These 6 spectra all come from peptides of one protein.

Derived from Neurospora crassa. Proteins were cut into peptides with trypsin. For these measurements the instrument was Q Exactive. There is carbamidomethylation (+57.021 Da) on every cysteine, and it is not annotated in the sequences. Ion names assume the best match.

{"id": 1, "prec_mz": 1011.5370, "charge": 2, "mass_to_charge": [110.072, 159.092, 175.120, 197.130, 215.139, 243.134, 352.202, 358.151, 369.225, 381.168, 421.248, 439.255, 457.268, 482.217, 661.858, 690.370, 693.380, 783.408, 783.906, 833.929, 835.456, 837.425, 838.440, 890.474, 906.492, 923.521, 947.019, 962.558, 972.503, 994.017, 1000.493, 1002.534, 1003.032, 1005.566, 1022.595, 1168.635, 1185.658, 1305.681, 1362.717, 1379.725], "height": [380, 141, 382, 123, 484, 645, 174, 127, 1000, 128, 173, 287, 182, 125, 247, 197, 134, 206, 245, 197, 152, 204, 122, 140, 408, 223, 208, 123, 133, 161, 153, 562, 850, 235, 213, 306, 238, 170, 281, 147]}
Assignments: {"y1 +R": 175.120, "y3 +PP": 369.225, "y9": 923.521, "y10 +V": 1022.595, "y11 +Y": 1185.658, "y12++ +H": 661.858, "y13 +G": 1379.725, "y13++": 690.370, "y14++ +W": 783.408, "y15++ +T": 833.929, "y16++ +I": 890.474, "y17++ +L": 947.019, "b2 +EL": 243.134, "b4 +IT": 457.268, "b7 +WGH": 837.425, "b8 +Y": 1000.493, "y3-NH3": 352.202, "y6-NH3": 693.380, "y8-NH3": 835.456, "y9-NH3": 906.492, "y10-NH3": 1005.566, "y11-NH3": 1168.635, "y12-NH3": 1305.681, "y13-NH3": 1362.717, "b4-H2O": 439.255, "a2": 215.139, "precursor-H2O++": 1002.534, "precursor-NH3++": 1003.032, "int(GHY)": 358.151, "int(WGH)": 381.168, "int(TWGH)": 482.217, "immonium H": 110.072, "immonium W": 159.092, "y14++ 13C": 783.906}
Possible peptides:
- ELITWGHYVAAANARPPR, probability 0.99

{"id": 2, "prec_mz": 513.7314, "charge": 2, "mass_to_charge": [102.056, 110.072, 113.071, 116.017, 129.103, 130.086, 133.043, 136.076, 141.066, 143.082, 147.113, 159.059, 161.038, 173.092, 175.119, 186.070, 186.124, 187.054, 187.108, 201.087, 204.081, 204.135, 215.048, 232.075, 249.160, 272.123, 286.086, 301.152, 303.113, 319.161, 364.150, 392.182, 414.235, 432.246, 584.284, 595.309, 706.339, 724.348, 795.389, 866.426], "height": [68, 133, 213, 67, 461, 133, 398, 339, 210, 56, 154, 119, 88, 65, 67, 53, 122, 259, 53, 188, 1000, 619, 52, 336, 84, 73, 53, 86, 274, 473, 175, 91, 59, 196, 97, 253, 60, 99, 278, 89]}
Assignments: {"y1 +K": 147.113, "y2 +G": 204.135, "y3 +D": 319.161, "y4 +L": 432.246, "y5 +Y": 595.309, "y6 +E": 724.348, "y7 +A": 795.389, "y8 +A": 866.426, "b2 +CA": 232.075, "b3 +A": 303.113, "y1-H2O": 129.103, "y1-NH3": 130.086, "y2-H2O": 186.124, "y2-NH3": 187.108, "y3-H2O": 301.152, "y4-H2O": 414.235, "y6-H2O": 706.339, "a1": 133.043, "a2": 204.081, "int(AA)": 143.082, "int(AE-CO)": 173.092, "int(AE)": 201.087, "int(AAE)": 272.123, "int(AEY)": 364.150, "int(YLD)": 392.182, "immonium E": 102.056, "immonium Y": 136.076}
Possible peptides:
- CAAEYLDGK, probability 0.99

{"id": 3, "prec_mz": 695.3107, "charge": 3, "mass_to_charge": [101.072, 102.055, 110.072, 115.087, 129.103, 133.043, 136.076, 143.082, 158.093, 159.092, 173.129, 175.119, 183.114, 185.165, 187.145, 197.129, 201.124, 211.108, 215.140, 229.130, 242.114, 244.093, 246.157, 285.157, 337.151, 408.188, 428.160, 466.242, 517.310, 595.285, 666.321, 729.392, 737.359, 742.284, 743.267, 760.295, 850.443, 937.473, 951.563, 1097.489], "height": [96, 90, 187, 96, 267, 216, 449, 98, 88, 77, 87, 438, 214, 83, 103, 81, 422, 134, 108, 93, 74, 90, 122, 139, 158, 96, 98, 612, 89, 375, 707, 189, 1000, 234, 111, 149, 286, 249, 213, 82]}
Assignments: {"y1 +R": 175.119, "y2 +A": 246.157, "y4 +GY": 466.242, "y5 +E": 595.285, "y6 +A": 666.321, "y7 +A": 737.359, "y8 +L": 850.443, "y9 +S": 937.473, "b7": 760.295, "y1-NH3": 158.093, "y2-NH3": 229.130, "b2-H2O": 211.108, "b4-H2O": 428.160, "b7-H2O": 742.284, "b7-NH3": 743.267, "a1": 102.055, "a2": 201.124, "int(AA-CO)": 115.087, "int(AA)": 143.082, "int(NE)": 244.093, "immonium C(cam)": 133.043, "immonium Y": 136.076}
Possible peptides:
- EVGCANELNCSLAAEGYAR, probability 0.99

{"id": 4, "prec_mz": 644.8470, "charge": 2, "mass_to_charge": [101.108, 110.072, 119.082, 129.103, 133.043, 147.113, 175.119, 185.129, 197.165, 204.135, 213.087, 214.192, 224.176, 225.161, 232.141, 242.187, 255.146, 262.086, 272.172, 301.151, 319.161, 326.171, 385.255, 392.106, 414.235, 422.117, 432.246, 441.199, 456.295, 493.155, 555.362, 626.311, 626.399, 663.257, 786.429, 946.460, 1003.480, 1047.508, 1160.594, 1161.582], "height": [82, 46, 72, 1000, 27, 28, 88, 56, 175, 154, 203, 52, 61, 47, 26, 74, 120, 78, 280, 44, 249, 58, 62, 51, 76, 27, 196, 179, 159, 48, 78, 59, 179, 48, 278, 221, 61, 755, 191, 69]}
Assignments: {"y1 +R": 175.119, "y2 +P": 272.172, "y3 +I": 385.255, "y4 +A": 456.295, "y5 +V": 555.362, "y6 +A": 626.399, "y7 +C": 786.429, "y8 +C": 946.460, "y9 +T": 1047.508, "y10 +I": 1160.594, "b2 +KI": 242.187, "y2-NH3": 255.146, "b2-H2O": 224.176, "b2-NH3": 225.161, "a1": 101.108, "a2": 214.192, "int(AI)": 185.129, "int(TC)": 262.086, "int(CCA)": 392.106, "int(TCC)": 422.117, "int(TCCA)": 493.155, "immonium C(cam)": 133.043}
Possible peptides:
- KITCCAVAIPR, probability 0.99

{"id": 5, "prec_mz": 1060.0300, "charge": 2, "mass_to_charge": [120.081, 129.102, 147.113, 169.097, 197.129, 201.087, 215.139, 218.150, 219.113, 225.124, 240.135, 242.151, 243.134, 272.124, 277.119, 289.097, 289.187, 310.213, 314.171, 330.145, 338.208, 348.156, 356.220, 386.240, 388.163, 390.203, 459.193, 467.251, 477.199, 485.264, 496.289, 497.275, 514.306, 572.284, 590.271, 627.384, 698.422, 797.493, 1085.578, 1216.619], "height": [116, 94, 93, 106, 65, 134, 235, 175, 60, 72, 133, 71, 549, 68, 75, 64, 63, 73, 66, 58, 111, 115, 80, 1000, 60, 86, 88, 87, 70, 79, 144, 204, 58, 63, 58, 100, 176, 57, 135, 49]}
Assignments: {"y1 +K": 147.113, "y2 +A": 218.150, "y3 +A": 289.187, "y4 +P": 386.240, "y6 +LQ": 627.384, "y7 +A": 698.422, "y8 +V": 797.493, "y11 +GCA": 1085.578, "y12 +M": 1216.619, "b2 +EL": 243.134, "b3 +I": 356.220, "b4 +E": 485.264, "y1-H2O": 129.102, "y5-NH3": 497.275, "b2-H2O": 225.124, "b3-H2O": 338.208, "b4-H2O": 467.251, "a2": 215.139, "int(PA)": 169.097, "int(AE)": 201.087, "int(FA)": 219.113, "int(PAA)": 240.135, "int(LQ)": 242.151, "int(AEA)": 272.124, "int(EF)": 277.119, "int(GCA)": 289.097, "int(EFA-H2O)": 330.145, "int(EFA)": 348.156, "int(GCAV)": 388.163, "int(IEF)": 390.203, "int(EFAE)": 477.199, "immonium F": 120.081}
Possible peptides:
- ELIEFAEAMGCAVALQPAAK, probability 0.99

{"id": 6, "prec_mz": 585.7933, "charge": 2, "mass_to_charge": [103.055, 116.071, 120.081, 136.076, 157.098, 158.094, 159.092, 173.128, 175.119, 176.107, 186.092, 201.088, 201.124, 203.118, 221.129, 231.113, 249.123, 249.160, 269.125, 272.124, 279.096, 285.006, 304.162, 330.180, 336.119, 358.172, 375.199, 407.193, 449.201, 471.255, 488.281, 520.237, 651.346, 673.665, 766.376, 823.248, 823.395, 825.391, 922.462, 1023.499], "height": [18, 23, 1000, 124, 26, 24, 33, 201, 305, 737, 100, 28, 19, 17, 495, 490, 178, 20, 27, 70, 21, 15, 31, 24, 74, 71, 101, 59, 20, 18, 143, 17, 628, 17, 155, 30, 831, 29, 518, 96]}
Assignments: {"y1 +R": 175.119, "y2 +E": 304.162, "y3 +A": 375.199, "y4 +L": 488.281, "y5 +Y": 651.346, "y6 +D": 766.376, "y7 +G": 823.395, "y8 +V": 922.462, "b2 +FT": 249.123, "b5 +VGD": 520.237, "y1-NH3": 158.094, "y3-NH3": 358.172, "y4-NH3": 471.255, "b2-H2O": 231.113, "b3-H2O": 330.180, "a2": 221.129, "int(VG)": 157.098, "int(TV-CO)": 173.128, "int(AE)": 201.088, "int(TV)": 201.124, "int(VGD)": 272.124, "int(DY)": 279.096, "int(GDY)": 336.119, "int(GDYL)": 449.201, "immonium F": 120.081, "immonium Y": 136.076}
Possible peptides:
- FTVGDYLAER, probability 0.99

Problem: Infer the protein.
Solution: Pyruvate decarboxylase (cfp, P33287).

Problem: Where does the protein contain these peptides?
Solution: FTVGDYLAER (9-18), EVGCANELNCSLAAEGYAR (50-68), KITCCAVAIPR (136-146), CAAEYLDGK (207-215), ELIEFAEAMGCAVALQPAAK (234-253), ELITWGHYVAAANARPPR (547-564).

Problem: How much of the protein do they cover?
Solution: Of the 570 residues in the protein, the peptides cover 87, or 15%.